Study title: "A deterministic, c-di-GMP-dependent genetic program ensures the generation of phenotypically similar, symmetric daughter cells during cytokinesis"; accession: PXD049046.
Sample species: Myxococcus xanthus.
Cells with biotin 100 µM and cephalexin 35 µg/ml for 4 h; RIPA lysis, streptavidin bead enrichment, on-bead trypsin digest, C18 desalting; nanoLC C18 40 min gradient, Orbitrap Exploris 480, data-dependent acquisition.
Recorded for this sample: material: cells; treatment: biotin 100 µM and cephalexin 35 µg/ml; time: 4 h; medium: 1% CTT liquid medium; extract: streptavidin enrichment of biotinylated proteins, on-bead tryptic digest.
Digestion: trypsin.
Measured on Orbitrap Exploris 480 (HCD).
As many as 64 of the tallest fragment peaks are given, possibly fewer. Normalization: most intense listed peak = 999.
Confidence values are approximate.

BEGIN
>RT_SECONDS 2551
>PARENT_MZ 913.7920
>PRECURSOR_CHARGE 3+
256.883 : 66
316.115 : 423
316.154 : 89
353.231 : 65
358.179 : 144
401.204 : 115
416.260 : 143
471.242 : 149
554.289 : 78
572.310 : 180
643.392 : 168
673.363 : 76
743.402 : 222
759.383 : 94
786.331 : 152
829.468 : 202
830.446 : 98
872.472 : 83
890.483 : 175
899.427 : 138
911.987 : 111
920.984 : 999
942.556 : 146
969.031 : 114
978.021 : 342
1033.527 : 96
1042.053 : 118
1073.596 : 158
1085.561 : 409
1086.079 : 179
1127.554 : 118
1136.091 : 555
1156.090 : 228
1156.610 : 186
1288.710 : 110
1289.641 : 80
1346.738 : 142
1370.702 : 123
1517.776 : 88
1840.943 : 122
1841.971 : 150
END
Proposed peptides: unassigned